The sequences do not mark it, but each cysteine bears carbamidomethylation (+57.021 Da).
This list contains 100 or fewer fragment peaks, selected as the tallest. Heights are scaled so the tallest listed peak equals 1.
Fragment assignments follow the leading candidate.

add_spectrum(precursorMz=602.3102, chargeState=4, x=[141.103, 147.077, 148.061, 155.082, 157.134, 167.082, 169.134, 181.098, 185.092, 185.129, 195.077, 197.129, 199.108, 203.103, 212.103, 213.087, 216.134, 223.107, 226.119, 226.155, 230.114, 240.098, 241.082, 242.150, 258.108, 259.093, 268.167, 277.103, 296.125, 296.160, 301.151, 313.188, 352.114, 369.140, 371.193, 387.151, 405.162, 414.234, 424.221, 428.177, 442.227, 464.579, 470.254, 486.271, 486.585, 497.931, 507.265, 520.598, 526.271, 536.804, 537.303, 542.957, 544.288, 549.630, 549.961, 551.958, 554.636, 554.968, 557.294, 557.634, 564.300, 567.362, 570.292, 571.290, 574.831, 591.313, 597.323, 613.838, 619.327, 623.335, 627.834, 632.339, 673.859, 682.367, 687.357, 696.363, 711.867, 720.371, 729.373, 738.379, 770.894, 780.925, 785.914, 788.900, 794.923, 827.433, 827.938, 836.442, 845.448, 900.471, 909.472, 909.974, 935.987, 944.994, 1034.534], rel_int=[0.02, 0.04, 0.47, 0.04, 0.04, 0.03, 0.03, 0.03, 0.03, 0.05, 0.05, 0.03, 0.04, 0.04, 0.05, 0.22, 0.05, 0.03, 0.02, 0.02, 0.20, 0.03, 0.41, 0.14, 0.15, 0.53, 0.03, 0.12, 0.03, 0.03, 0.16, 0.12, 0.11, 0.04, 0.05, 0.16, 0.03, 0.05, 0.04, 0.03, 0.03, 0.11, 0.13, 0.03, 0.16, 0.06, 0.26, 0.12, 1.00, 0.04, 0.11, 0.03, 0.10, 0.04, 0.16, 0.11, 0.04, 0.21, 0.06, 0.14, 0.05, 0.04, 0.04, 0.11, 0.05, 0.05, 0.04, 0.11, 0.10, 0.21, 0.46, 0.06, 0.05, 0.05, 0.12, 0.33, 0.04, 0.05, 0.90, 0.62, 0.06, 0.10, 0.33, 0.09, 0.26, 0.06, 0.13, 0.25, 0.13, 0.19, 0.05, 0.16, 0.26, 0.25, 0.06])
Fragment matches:
148.061: y(1)
277.103: y(2)
405.162: y(3)
442.227: b(4)
632.339: b(11)^2
738.379: b(13)^2
794.923: b(14)^2
845.448: b(15)^2
909.472: b(16)^2
944.994: b(17)^2
259.093: y(2)-H2O
387.151: y(3)-H2O
296.125: b(3)-H2O
424.221: b(4)-H2O
537.303: b(5)-H2O
623.335: b(11)-H2O^2
729.373: b(13)-H2O^2
785.914: b(14)-H2O^2
836.442: b(15)-H2O^2
900.471: b(16)-H2O^2
935.987: b(17)-H2O^2
199.108: a(2)
414.234: a(4)
157.134: AL-CO internal
167.082: PS-H2O internal
185.092: PS internal
185.129: AL internal
212.103: TQ-H2O internal
213.087: PD internal
216.134: SK internal
230.114: TQ internal
240.098: QE-H2O internal
242.150: LQ internal
258.108: QE internal
301.151: TQA internal
313.188: PSK internal
371.193: LQE internal
Proposed sequence: EPSKLKRSYSSPDITQALQEE - 0.99
Molecular formula: C103H168N28O38 | Mass error: +1.8 ppm | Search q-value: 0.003 | Neutral mass: 2405.212 Da

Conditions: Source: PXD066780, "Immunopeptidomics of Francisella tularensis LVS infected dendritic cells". Prep note: protease digestion skipped. MS/MS acquired on Q Exactive.